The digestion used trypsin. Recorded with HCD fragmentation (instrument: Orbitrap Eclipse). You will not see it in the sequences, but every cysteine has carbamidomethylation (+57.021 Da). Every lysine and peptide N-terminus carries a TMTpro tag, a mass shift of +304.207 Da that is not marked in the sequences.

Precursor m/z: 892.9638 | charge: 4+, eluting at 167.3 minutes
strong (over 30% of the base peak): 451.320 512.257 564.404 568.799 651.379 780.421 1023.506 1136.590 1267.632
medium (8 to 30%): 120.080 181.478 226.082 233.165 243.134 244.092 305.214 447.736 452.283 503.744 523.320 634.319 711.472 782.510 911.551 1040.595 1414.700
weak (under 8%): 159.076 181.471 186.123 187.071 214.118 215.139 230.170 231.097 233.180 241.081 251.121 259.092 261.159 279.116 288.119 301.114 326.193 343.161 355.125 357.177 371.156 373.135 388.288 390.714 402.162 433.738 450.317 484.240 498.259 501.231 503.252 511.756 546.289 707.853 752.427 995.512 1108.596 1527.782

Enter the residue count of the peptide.
It contains 26 residues.

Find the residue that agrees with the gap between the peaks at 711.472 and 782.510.
Taking the difference yields 71.038, in agreement with alanine (A), residue mass 71.037.

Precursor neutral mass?
(m/z − 1.00728) × 4 = 3567.826 Da.

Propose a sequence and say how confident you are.
FAQENELMFLETSALTGENVEEAFLK
Match probability: 0.99

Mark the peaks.
120.080 imm(F) | 159.076 int SA | 186.123 int NV-CO | 187.071 int GE | 214.118 int NV | 215.139 int LT | 226.082 int EN-H2O | 231.097 int ET | 233.165 int FL-CO | 241.081 int EE-H2O | 243.134 int EL | 244.092 int EN | 251.121 int MF-CO | 259.092 int EE | 261.159 int FL | 279.116 int MF | 288.119 int TGE | 301.114 int GEN | 305.214 whole tag | 343.161 int ENV | 355.125 int ENE-H2O | 357.177 int NEL | 373.135 int ENE | 402.162 int TGEN | 451.320 y1+ | 452.283 b1+ | 523.320 b2+ | 564.404 y2+ | 651.379 b3+ | 711.472 y3+ | 752.427 a4+ | 780.421 b4+ | 782.510 y4+ | 911.551 y5+ | 995.512 a6+ | 1023.506 b6+ | 1040.595 y6+ | 1108.596 a7+ | 1136.590 b7+ | 1267.632 b8+ | 1414.700 b9+ | 1527.782 b10+

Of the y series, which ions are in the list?
y1, y2, y3, y4, y5 and y6.

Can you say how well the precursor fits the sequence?
Calculation gives m/z 892.9649, hence an error of -1.2 ppm.